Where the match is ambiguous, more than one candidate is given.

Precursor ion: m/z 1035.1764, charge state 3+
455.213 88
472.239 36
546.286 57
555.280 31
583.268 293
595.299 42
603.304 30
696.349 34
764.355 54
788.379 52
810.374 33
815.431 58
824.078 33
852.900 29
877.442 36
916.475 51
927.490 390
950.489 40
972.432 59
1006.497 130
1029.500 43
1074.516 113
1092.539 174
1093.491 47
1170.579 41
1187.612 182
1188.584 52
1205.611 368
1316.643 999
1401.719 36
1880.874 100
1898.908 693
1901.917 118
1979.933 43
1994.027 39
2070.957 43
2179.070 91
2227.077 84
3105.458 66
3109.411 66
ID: AGTGISNYINTIPVEEQPEYPGNLELER
Confidence: fairly high, 90%
Elemental formula: C136H211N35O48
Monoisotopic mass: 3102.5146 Da
Precursor mass error: -2.3 ppm
Intensity explained: 70%
Backbone bonds with an ion: 8 of 27
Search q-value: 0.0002
Protein match: Pyruvate dehydrogenase E1 component (aceE, P0AFG9)
Location: 53-80
Precursor neutral mass: 3102.507 Da
Stretches of unproven order: A1-Y8, N10-T11, P13-V14, E15-Q17, P18-Y20, P21-L24, E25-R28
Annotation: 1316.643 (y11), 1898.908 (y16), 927.490 (y8), 1205.611 (b12), 583.268 (PVEEQ internal), 1006.497 (y17(2+)), 1074.516 (b11-H2O), 455.213 (PVEE internal), 2227.077 (y19), 546.286 (y4), 764.355 (b8), 1188.584 (b12-NH3), 1029.500 (prec-NH3(3+)), 1170.579 (y20(2+)), 877.442 (b9), 1401.719 (b14)

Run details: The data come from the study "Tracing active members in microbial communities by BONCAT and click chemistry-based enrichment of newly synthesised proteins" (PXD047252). Organisms in this study: Saccharomyces cerevisiae and Escherichia coli str. K-12 substr. W3110. The sample: extract: newly synthesised protein eluate (amino acid-blocked streptavidin beads). The digest was prepared with trypsin. The instrument in this experiment was Bruker Daltonics timsTOF series.